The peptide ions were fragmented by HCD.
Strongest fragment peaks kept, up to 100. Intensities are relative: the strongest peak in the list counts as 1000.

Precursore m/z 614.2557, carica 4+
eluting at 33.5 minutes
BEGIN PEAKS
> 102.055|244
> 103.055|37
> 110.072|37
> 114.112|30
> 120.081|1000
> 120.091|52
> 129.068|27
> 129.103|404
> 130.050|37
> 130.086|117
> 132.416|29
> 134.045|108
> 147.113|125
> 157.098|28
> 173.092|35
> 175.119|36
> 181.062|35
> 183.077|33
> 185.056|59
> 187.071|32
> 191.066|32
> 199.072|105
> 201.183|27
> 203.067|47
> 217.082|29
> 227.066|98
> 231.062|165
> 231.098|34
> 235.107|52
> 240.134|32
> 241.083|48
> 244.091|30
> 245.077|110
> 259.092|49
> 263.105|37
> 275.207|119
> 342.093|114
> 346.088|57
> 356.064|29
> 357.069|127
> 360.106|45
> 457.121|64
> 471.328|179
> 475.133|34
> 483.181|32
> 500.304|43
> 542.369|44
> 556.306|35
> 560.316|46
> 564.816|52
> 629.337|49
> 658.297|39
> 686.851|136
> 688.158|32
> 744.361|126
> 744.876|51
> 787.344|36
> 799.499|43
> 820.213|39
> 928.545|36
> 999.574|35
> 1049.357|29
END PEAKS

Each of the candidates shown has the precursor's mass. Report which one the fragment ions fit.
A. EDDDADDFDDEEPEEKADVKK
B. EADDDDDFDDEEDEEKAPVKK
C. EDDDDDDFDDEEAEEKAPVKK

Select C (EDDDDDDFDDEEAEEKAPVKK). Tally of matched b and y ions: 5 for A, 6 for B and 16 for C.

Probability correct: 0.99
Labelled peaks: imm. F (120.081), y1-18 (129.103), a1 (102.055), y4 (471.328), internal DD (231.062), y12^2 (686.851), y13^2 (744.361), y1 (147.113), y2 (275.207), y1-17 (130.086), b3-18 (342.093), b2 (245.077), b2-18 (227.066), b4-18 (457.121), internal DDD (346.088), y10^2 (564.816), internal DF-28 (235.107), internal EE (259.092), y11^2 (629.337), internal EE-18 (241.083), internal DD-28 (203.067), b3 (360.106), y5 (542.369), y9^2 (500.304), y7 (799.499), b7 (820.213), internal DF (263.105), y8 (928.545), y9 (999.574), y10-17^2 (556.306), internal EE-28 (231.098), b4 (475.133), a2 (217.082)